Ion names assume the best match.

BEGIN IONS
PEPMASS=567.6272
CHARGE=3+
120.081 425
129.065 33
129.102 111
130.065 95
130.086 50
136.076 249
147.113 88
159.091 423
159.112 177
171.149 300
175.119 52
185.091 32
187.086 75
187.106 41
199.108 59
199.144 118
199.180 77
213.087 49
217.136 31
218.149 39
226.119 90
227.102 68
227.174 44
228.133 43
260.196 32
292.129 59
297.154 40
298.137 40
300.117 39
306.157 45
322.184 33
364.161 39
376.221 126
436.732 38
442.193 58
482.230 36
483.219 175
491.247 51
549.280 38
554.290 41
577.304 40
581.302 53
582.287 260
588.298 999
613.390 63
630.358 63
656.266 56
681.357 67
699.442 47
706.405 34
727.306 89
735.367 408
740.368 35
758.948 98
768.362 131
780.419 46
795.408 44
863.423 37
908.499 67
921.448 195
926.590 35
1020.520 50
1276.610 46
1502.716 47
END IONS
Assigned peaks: {"y1+ +K": 147.113, "y2+ +A": 218.149, "y4+ +SA": 376.221, "y5+ +D": 491.247, "y6+ +P": 588.298, "y7+ +F": 735.367, "y8+ +W": 921.448, "y9+ +V": 1020.520, "y14+": 1502.716, "b2+ +VV": 199.144, "b7+": 681.357, "b8+ +V": 780.419, "y1-H2O+": 129.102, "y1-NH3+": 130.086, "a2+": 171.149, "AG internal": 129.065, "PD-CO internal": 185.091, "PQ(deam)-CO internal": 199.108, "PD internal": 213.087, "PQ(deam) internal": 227.102, "QV internal": 228.133, "PDS internal": 300.117, "PDSAA internal": 442.193, "PQ(deam)AGQ internal": 483.219, "PQ(deam)AGQV internal": 582.287, "Imm-F": 120.081, "Imm-W": 159.091}
Putative peptide: VVPQ(deam)AGQVWFPDSAAK (prob. 50%) / VVPQAGQ(deam)VWFPDSAAK (prob. 45%)
The site of the modification is ambiguous.
Measured neutral mass: 1699.860 Da

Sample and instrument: The biological material was derived from Arabidopsis thaliana. Recorded for this sample: strain: Col-0; material: root; treatment: biotin 150 µM, 1 h; extract: streptavidin pull-down of biotinylated proteins. Proteolysis: trypsin. Instrument used: Q Exactive HF. Fragments with a clear isotope pattern were recalculated as singly charged ions.